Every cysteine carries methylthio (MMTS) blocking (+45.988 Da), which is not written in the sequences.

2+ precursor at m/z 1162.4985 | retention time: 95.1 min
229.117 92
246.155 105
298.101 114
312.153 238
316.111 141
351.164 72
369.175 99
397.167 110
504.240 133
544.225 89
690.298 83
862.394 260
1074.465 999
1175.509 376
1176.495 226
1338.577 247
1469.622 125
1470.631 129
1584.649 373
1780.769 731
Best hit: EGEVEPVDMYTPDTAADEEAR
Posterior probability: 99%
Molecular formula: C96H146N24O41S
Matched intensity: 92%
Bonds covered: 11 of 20
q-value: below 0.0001
From protein: Pheromone alpha factor receptor (STE2, D6VTK4)
Position in protein: 401-421
Species: Saccharomyces cerevisiae
Assignments: 229.117 = int(EV) | 246.155 = y2 | 298.101 = b3-H2O | 312.153 = int(PVD) | 316.111 = b3 | 397.167 = b4-H2O | 504.240 = y4 | 544.225 = b5 | 690.298 = y6 | 862.394 = y8 | 1074.465 = y10 | 1175.509 = y11 | 1338.577 = y12 | 1469.622 = y13 | 1470.631 = y13 isotope | 1584.649 = y14 | 1780.769 = y16

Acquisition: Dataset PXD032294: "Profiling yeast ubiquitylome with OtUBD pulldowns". Sample origin: Saccharomyces cerevisiae. Sample conditions: material: whole cell lysate, affinity pulldown eluate; medium: YPD; time: mid-exponential phase. Protease for the digest: trypsin. Instrument = Q Exactive.